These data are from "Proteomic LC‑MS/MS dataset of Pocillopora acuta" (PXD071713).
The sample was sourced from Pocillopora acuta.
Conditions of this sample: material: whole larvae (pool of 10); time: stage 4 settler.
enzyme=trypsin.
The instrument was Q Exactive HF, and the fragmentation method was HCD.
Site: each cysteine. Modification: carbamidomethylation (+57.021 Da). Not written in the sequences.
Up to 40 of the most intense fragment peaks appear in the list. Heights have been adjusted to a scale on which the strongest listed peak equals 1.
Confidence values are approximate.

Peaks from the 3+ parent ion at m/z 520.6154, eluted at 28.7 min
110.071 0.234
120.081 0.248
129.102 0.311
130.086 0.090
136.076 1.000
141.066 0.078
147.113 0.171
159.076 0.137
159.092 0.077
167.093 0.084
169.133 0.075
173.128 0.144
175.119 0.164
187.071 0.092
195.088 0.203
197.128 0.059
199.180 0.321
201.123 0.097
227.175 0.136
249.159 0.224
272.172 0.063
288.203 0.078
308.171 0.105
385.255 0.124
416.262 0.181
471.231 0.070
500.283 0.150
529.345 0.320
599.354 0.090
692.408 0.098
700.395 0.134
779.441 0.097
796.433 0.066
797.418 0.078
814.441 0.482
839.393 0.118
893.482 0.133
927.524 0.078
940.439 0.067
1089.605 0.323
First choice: YLGHPVNSYLQIR
Confidence: 99%
Modifications: none
Error: -0.8 ppm
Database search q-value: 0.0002
Annotated peaks:
110.071: imm(H)
136.076: imm(Y)
167.093: internal-GH-CO
169.133: internal-PV-CO
175.119: y1
195.088: internal-GH
197.128: internal-PV
249.159: a2
288.203: y2
308.171: internal-LGH
416.262: y3
471.231: b4
529.345: y4
692.408: y5
779.441: y6
893.482: y7
1089.605: y9